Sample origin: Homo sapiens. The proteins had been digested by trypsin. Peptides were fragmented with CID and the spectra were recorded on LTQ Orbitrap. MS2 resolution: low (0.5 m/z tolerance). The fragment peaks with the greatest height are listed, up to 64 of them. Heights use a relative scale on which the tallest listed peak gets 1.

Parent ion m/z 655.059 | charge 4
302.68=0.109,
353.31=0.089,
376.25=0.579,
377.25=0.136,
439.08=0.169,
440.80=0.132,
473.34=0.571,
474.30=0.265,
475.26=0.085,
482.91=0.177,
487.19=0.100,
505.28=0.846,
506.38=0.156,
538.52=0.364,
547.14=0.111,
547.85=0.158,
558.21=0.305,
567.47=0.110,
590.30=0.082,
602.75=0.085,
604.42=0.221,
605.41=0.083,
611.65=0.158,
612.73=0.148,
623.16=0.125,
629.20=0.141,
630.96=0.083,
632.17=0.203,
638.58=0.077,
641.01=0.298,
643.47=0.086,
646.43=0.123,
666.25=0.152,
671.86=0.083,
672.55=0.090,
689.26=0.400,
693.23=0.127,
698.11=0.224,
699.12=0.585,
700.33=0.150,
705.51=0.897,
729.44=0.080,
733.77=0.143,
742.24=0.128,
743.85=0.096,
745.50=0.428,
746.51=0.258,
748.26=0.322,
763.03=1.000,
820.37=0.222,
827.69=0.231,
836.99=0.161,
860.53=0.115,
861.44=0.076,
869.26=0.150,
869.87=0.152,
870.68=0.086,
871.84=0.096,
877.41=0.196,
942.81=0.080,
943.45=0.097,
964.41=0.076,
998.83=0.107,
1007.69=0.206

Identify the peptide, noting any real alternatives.
[+229.1629]-GAEAFGDSEEDGEDVFEVEK[+229.1629]
Probability: 99%

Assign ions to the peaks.
y11(2+) 763.03 | y2 505.28 | y1 376.25 | b4 558.21 | y9(2+) 641.01 | y12(2+) 827.69 | y3 604.42 | b17(2+) 1007.69 | b7 877.41 | y2 isotope 506.38 | b15(2+) 869.87 | y1 isotope 377.25 | y3(2+) 302.68 | b3 487.19 | y3 isotope 605.41 | b16(2+) 942.81 | b8 964.41